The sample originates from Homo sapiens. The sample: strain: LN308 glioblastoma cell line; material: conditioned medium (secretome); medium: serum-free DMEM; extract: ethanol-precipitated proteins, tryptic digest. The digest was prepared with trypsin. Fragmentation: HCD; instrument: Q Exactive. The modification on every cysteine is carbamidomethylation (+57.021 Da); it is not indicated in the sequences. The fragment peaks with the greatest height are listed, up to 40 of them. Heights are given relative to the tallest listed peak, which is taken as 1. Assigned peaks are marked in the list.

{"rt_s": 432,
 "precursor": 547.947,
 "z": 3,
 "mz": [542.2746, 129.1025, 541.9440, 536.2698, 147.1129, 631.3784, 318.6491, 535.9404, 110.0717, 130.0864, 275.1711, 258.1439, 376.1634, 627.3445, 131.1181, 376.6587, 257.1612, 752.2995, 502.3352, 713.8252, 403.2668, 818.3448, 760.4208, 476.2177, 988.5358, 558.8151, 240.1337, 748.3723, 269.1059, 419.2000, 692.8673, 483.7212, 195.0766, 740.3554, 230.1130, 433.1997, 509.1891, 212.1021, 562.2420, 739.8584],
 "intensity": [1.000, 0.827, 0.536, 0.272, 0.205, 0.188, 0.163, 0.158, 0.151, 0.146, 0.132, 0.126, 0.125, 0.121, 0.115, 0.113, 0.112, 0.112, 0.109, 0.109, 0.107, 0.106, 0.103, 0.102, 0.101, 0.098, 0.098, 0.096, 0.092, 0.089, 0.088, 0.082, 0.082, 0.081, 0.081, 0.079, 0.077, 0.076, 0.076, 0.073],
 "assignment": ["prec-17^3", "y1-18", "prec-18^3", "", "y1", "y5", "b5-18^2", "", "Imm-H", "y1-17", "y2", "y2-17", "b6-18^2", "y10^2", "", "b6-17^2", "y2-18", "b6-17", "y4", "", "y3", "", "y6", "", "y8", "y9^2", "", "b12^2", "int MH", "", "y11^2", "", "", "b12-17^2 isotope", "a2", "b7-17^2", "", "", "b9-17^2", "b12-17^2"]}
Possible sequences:
* QEMHKDLEEVKQK 0.99
Share of listed intensity explained: 79%; Backbone bonds with an ion: 10 of 12; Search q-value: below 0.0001; Precursor neutral mass: 1640.819 Da; Residues whose order the peaks leave open: Q1-E2, D6-L7